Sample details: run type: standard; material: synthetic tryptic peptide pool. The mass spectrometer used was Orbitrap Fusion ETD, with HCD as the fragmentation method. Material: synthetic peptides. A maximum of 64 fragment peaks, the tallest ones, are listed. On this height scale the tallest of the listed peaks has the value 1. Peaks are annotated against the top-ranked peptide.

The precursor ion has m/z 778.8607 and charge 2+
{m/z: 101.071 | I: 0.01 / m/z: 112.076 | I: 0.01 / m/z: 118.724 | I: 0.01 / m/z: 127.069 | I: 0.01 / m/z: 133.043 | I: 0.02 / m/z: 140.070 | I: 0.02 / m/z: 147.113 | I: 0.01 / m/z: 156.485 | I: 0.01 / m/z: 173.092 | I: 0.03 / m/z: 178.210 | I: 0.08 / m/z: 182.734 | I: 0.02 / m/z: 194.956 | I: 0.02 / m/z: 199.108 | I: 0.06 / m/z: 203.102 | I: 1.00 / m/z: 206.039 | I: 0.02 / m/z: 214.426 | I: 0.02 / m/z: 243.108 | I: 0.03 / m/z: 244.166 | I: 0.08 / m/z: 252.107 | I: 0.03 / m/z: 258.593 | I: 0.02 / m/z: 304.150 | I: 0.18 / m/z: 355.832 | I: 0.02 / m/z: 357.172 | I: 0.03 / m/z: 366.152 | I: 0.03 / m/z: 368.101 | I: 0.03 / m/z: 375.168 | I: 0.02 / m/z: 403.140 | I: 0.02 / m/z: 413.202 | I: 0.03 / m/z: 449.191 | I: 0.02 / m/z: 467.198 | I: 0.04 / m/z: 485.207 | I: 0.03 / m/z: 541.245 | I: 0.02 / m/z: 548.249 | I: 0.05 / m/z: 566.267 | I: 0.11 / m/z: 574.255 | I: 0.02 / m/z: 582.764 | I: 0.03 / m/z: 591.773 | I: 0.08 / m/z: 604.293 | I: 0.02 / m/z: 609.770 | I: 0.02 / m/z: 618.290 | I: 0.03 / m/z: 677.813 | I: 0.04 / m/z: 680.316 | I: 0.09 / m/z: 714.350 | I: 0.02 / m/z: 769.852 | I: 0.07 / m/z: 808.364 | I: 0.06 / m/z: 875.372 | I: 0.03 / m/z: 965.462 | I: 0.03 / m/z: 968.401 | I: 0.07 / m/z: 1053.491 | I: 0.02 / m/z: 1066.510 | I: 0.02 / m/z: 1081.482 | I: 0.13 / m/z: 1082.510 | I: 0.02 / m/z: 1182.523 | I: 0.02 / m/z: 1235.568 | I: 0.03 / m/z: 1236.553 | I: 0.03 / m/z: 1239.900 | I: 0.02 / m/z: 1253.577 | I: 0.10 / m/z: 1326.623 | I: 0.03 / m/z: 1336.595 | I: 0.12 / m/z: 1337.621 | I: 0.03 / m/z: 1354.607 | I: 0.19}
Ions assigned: y2 203.102; y3 304.150; b3 252.107; b4 366.152; b5 467.198; b6 566.267; b7 680.316; b8 808.364; b9 968.401; b10 1081.482; b10^2 541.245; b11 1182.523; b11^2 591.773; b12 1253.577; b13 1354.607; b13^2 677.813; y4-18 357.172; b5-18 449.191; b6-18 548.249; b11-18^2 582.764; b12-18 1235.568; b12-17 1236.553; b12-18^2 618.290; b13-18 1336.595; a10 1053.491; a13 1326.623; precursor-18^2 769.852; int TA 173.092; int TP 199.108; int NQ 243.108; int C(+57.02)LT 375.168; int NQC(+57.02) 403.140; Q immonium 101.071; C(cam) immonium 133.043; b13-18 M+1 1337.621
ID: GGHNTVNQC(+57.02)LTATPS
Assignment confidence: very high, 99%
Modifications: carbamidomethylation on C9 | Chemical formula: C62H101N21O24S | Matched intensity: 82% | Bonds covered: 11 of 14 | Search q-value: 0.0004 | Neutral mass: 1555.707 Da | Stretches of unproven order: G1-H3, P14-S15